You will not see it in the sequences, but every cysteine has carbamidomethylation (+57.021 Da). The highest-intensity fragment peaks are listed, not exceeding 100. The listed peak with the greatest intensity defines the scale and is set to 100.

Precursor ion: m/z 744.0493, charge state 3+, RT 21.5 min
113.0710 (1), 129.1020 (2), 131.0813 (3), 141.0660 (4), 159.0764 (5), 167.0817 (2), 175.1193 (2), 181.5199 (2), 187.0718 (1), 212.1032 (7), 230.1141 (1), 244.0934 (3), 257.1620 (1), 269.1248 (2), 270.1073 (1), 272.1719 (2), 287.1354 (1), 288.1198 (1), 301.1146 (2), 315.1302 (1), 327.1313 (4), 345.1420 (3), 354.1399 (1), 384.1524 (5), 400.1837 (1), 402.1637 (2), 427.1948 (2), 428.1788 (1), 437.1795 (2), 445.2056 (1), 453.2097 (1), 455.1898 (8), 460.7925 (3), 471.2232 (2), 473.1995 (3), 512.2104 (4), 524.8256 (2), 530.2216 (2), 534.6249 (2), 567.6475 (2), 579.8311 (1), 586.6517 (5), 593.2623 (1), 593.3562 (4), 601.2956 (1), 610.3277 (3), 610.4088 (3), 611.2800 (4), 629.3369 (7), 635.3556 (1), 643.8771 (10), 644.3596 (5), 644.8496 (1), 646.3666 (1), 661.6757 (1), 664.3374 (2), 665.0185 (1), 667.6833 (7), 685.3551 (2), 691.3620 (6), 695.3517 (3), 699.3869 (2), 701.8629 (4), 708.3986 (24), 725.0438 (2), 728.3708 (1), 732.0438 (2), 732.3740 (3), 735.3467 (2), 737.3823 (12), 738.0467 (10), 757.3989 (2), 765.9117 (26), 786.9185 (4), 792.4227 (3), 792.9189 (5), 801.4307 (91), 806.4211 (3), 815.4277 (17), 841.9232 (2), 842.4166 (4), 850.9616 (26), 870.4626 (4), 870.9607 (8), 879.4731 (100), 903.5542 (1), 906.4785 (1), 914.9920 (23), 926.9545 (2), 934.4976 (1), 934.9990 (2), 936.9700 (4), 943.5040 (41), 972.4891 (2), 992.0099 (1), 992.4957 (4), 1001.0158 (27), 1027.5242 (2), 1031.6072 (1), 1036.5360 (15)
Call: GTADGAGVADETHQGPRPPLRK (prob. 99%)
Modifications: none | Formula: C93H152N32O32 | Monoisotopic mass: 2229.1250 Da | Intensity explained: 81% | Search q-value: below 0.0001
Fragment ions: 879.4731: y16^2; 801.4307: y14^2; 943.5040: y18^2; 1001.0158: y19^2; 850.9616: y15^2; 765.9117: y13^2; 708.3986: y12^2; 914.9920: y17^2; 1036.5360: y20^2; 738.0467: precursor-H2O^3; 643.8771: y11^2; 870.9607: y16-NH3^2; 455.1898: b6-H2O; 212.1032: b3-H2O; 667.6833: y19^3; 691.3620: y20^3; 792.9189: y14-NH3^2; 384.1524: b5-H2O; 159.0764: b2; 611.2800: b8-H2O; 992.4957: y19-NH3^2; 593.3562: y10^2; 141.0660: b2-H2O; 512.2104: b7-H2O; 870.4626: y16-H2O^2; 327.1313: b4-H2O; 244.0934: internal ADG; 345.1420: b4; 131.0813: a2; 460.7925: y8^2; 792.4227: y14-H2O^2; 610.4088: y5; 473.1995: b6; 1027.5242: y20-H2O^2; 757.3989: y13-NH3^2; 524.8256: y9^2; 301.1146: internal DGAG; 129.1020: y1-H2O; 725.0438: y21^3; 934.9990: y18-NH3^2; 530.2216: b7; 402.1637: b5; 699.3869: y12-H2O^2; 992.0099: y19-H2O^2; 934.4976: y18-H2O^2; 315.1302: internal ADGA; 906.4785: y17-NH3^2; 445.2056: a6; 288.1198: internal TAD; 230.1141: b3; 1031.6072: y9-NH3; 635.3556: y11-NH3^2; 903.5542: y8-NH3; 270.1073: internal TAD-H2O; 187.0718: internal AD

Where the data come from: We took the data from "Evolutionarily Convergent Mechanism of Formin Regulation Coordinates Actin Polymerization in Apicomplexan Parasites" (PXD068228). The sample material stems from Toxoplasma gondii ME49. Digestion: trypsin. The mass spectrometer was Orbitrap Eclipse.